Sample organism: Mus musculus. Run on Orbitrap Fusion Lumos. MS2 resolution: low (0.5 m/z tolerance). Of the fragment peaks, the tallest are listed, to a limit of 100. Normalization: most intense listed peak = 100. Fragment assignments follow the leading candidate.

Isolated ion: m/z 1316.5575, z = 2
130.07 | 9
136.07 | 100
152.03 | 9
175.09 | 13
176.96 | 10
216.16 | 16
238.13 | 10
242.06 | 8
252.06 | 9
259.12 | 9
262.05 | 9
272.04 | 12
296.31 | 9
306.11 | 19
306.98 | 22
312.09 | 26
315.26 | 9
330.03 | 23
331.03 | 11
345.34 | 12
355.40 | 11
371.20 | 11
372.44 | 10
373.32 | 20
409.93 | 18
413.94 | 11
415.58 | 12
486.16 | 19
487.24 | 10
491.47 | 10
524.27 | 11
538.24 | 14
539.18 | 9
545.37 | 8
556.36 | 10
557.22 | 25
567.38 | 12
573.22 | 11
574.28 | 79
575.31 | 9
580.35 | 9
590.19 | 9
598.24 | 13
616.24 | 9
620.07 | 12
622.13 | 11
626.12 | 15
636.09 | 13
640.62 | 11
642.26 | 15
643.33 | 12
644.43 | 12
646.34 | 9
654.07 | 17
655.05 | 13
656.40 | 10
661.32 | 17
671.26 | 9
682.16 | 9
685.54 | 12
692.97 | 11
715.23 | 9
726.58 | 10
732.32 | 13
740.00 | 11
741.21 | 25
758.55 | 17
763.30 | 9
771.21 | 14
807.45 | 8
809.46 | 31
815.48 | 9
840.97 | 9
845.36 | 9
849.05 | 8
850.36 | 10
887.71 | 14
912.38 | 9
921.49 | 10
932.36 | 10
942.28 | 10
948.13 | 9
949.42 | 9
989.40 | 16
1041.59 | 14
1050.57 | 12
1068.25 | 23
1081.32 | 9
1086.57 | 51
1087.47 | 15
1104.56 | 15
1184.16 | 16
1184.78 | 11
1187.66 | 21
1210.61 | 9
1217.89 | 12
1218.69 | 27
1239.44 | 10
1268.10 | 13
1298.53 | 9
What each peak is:
| m/z | ion |
|---|---|
| 574.28 | y5 |
| 1086.57 | y11-H2O |
| 661.32 | y6 |
| 216.16 | b2 |
| 1087.47 | y11-H2O isotope |
| 1104.56 | y11 |
| 598.24 | b6-H3PO4 |
| 175.09 | y1 |
| 345.34 | b3 |
| 726.58 | y14++ |
| 850.36 | b8 |
| 575.31 | y5 isotope |
Assignment: SKEPSS[Phospho]PGTDDVFTPGSSDSPSSQR
Probability correct: 0.25
Close rivals: SKEPSSPGTDDVFTPGSSDS[Phospho]PSSQR (confidence 0.15); SKEPS[Phospho]SPGTDDVFTPGSSDSPSSQR (confidence 0.15); SKEPSSPGTDDVFT[Phospho]PGSSDSPSSQR (confidence 0.10); something else (confidence 0.35)
Positional isomers that this scan does not fully resolve.